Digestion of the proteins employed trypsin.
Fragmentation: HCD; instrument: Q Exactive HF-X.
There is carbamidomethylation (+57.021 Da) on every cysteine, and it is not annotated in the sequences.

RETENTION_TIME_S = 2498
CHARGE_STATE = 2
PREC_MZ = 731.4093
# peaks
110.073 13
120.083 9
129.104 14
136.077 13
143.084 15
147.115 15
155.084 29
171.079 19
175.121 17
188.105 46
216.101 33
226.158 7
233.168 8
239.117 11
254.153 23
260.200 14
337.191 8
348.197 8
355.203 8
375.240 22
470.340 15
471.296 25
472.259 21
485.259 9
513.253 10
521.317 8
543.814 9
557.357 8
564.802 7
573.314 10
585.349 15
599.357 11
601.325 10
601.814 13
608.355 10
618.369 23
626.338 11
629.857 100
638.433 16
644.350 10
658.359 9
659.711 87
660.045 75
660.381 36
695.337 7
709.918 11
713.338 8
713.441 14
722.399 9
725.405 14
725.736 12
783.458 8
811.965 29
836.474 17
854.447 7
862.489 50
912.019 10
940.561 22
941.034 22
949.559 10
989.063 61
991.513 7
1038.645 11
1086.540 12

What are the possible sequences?
FLDHIVEHPNLK (99%)

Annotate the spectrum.
147.115 → y1
260.200 → y2
471.296 → y4
608.355 → y5
836.474 → y7
949.559 → y8
543.814 → y9(2+)
601.325 → y10(2+)
513.253 → b4
626.338 → b5
725.405 → b6
854.447 → b7
991.513 → b8
601.814 → b10(2+)
658.359 → b11(2+)
129.104 → y1-18
233.168 → a2
348.197 → a3
485.259 → a4
722.399 → p-18(2+)
110.073 → immonium H
120.083 → immonium F

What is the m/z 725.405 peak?
At m/z 725.405: b6, corresponding to the first 6 residues (FLDHIV), charge 1+.